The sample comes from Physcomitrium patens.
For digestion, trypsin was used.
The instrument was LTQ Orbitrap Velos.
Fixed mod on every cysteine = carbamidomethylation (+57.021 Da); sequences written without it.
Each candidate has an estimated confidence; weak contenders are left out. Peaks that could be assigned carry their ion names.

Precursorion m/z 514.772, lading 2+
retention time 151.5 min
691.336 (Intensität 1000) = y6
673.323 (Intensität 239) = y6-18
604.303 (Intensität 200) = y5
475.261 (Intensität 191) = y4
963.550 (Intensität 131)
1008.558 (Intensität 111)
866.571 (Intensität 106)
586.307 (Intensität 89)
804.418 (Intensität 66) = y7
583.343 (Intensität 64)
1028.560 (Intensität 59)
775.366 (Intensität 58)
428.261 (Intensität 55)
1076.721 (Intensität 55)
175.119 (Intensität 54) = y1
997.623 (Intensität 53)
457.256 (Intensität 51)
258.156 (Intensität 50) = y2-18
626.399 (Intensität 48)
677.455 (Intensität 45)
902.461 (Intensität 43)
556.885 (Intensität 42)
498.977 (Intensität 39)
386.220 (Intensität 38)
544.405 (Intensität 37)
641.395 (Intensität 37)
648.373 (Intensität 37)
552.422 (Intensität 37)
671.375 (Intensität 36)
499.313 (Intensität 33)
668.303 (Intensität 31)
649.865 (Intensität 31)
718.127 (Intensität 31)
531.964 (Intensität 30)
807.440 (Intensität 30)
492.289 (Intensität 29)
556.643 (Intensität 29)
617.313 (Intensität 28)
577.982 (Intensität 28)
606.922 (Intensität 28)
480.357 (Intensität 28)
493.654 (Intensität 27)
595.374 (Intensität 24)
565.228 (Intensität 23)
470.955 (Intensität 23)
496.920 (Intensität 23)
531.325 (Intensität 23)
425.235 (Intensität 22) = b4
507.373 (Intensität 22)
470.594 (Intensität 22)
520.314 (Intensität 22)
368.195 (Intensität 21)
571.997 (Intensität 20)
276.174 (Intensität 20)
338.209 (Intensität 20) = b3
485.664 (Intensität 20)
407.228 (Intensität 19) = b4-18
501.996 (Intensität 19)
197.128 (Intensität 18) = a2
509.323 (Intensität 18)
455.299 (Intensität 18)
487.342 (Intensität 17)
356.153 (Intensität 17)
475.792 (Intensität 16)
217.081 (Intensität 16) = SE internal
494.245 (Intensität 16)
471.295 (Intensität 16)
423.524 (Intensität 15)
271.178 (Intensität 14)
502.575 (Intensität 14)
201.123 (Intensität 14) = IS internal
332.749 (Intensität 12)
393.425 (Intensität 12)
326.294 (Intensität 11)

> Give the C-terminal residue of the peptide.
R = arginine.

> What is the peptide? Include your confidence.
[Gln->pyro-Glu]-QIISEAQTR (99%)

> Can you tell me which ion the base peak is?
The signal at m/z 691.336 is annotated y6: the last 6 residues (SEAQTR), charge 1+.

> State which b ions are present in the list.
b3 and b4.

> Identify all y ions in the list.
y1, y4, y5, y6 and y7.